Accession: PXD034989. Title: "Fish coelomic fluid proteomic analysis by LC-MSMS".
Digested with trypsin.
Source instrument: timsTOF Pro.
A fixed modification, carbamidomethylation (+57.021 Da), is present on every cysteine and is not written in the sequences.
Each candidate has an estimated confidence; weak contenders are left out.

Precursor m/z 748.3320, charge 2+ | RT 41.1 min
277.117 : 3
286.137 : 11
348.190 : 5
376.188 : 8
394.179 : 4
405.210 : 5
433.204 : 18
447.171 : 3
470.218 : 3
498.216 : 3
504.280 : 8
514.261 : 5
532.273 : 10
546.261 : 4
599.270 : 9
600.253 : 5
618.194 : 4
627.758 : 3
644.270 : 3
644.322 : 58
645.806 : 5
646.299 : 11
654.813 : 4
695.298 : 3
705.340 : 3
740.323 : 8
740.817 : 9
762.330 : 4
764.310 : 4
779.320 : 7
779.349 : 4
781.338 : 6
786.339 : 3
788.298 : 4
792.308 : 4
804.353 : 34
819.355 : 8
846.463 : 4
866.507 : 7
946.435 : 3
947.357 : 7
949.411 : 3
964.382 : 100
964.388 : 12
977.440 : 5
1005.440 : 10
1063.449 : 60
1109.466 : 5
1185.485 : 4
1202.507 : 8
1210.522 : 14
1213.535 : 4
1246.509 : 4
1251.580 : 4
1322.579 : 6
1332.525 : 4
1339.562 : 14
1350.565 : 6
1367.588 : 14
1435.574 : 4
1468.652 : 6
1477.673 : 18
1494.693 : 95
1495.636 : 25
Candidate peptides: {"GVEFVCCPAEAEK": "99%"}
Chemical formula: C63H98N16O22S2
Theoretical neutral mass: 1494.6483 Da
Precursor error: +0.8 ppm
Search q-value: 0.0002
Neutral mass: 1494.649 Da
Peak identities:
277.117 : 3 unknown
286.137 : 11 b3
348.190 : 5 unknown
376.188 : 8 unknown
394.179 : 4 unknown
405.210 : 5 a4
433.204 : 18 b4
447.171 : 3 unknown
470.218 : 3 unknown
498.216 : 3 internal-PAEAE
504.280 : 8 a5
514.261 : 5 b5-H2O
532.273 : 10 b5
546.261 : 4 unknown
599.270 : 9 unknown
600.253 : 5 unknown
618.194 : 4 unknown
627.758 : 3 unknown
644.270 : 3 unknown
644.322 : 58 y6
645.806 : 5 unknown
646.299 : 11 unknown
654.813 : 4 unknown
695.298 : 3 unknown
705.340 : 3 unknown
740.323 : 8 unknown
740.817 : 9 unknown
762.330 : 4 unknown
764.310 : 4 unknown
779.320 : 7 unknown
779.349 : 4 unknown
781.338 : 6 unknown
786.339 : 3 y7-H2O
788.298 : 4 unknown
792.308 : 4 unknown
804.353 : 34 y7
819.355 : 8 unknown
846.463 : 4 unknown
866.507 : 7 unknown
946.435 : 3 unknown
947.357 : 7 y8-NH3
949.411 : 3 unknown
964.382 : 100 unknown
964.388 : 12 y8
977.440 : 5 unknown
1005.440 : 10 unknown
1063.449 : 60 y9
1109.466 : 5 unknown
1185.485 : 4 unknown
1202.507 : 8 b11-H2O
1210.522 : 14 y10
1213.535 : 4 unknown
1246.509 : 4 unknown
1251.580 : 4 unknown
1322.579 : 6 unknown
1332.525 : 4 unknown
1339.562 : 14 y11
1350.565 : 6 unknown
1367.588 : 14 unknown
1435.574 : 4 unknown
1468.652 : 6 unknown
1477.673 : 18 unknown
1494.693 : 95 unknown
1495.636 : 25 unknown